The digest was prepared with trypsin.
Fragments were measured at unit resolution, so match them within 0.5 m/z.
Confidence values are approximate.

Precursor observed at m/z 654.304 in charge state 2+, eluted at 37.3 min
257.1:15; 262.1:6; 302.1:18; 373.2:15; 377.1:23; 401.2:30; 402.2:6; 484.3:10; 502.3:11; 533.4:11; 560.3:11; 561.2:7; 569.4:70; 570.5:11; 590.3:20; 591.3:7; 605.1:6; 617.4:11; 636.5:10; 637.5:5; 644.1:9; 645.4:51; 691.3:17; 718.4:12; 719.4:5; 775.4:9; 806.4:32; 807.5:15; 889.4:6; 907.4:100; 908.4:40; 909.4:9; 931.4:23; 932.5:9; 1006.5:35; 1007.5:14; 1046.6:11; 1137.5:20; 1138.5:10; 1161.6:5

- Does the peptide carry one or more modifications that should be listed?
  No modifications to list.

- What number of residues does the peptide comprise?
  13 residues long.

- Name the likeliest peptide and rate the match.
  1) VAMVTDTGGVDDK (prob. 90%)

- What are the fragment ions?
  y(2)+ (262.1), b(3)+ (302.1), a(4)+ (373.2), y(3)+ (377.1), b(4)+ (401.2), b(4)+ 13C (402.2), b(5)-H2O+ (484.3), b(5)+ (502.3), y(5)+ (533.4), y(11)-H2O++ (560.3), y(11)++ (569.4), y(6)+ (590.3), y(6)+ 13C (591.3), y(12)++ (605.1), b(6)+ (617.4), p-H2O++ (645.4), y(7)+ (691.3), b(7)+ (718.4), b(7)+ 13C (719.4), b(8)+ (775.4), y(8)+ (806.4), y(8)+ 13C (807.5), y(9)-H2O+ (889.4), y(9)+ (907.4), y(9)+ 13C (908.4), b(10)+ (931.4), b(10)+ 13C (932.5), y(10)+ (1006.5), y(10)+ 13C (1007.5), b(11)+ (1046.6), y(11)+ (1137.5), y(11)+ 13C (1138.5), b(12)+ (1161.6)